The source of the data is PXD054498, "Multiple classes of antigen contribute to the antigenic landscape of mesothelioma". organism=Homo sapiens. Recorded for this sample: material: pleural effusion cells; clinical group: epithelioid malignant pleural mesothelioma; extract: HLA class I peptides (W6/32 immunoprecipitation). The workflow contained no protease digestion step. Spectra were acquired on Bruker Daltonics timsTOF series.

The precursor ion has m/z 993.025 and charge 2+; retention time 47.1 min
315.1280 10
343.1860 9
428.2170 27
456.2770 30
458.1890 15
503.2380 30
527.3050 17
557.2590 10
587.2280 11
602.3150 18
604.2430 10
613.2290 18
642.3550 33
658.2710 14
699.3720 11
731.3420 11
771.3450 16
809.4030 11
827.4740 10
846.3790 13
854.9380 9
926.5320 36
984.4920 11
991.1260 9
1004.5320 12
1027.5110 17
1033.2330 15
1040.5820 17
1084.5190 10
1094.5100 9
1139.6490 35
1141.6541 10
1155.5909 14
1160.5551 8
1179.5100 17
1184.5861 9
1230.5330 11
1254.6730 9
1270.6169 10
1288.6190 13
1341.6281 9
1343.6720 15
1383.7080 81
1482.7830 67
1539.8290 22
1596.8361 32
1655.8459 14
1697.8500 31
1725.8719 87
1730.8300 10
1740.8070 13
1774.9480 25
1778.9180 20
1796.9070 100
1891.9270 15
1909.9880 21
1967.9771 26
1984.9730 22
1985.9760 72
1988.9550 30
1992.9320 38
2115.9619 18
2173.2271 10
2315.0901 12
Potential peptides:
#1 AVTALWGKVNVDEVGGEALG: 90%
Modifications: none; Theoretical neutral mass: 1984.0266 Da; Intensity explained: 55%; Bond coverage: 15 of 19; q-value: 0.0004; Protein's organism: Homo sapiens; Order not shown by the fragments: A1-L5
Peak labels:
* 315.1280 = internal GGEA
* 428.2170 = y5-H2O
* 456.2770 = b5
* 458.1890 = internal NVDE
* 503.2380 = y6
* 602.3150 = y7
* 642.3550 = b6
* 699.3720 = b7
* 731.3420 = y8
* 827.4740 = b8
* 846.3790 = y9
* 854.9380 = b17-NH3++
* 926.5320 = b9
* 984.4920 = p-NH3++
* 1040.5820 = b10
* 1139.6490 = b11
* 1254.6730 = b12
* 1343.6720 = y14
* 1383.7080 = b13
* 1482.7830 = b14
* 1539.8290 = b15
* 1596.8361 = b16
* 1725.8719 = b17
* 1778.9180 = b18-H2O
* 1796.9070 = b18
* 1909.9880 = b19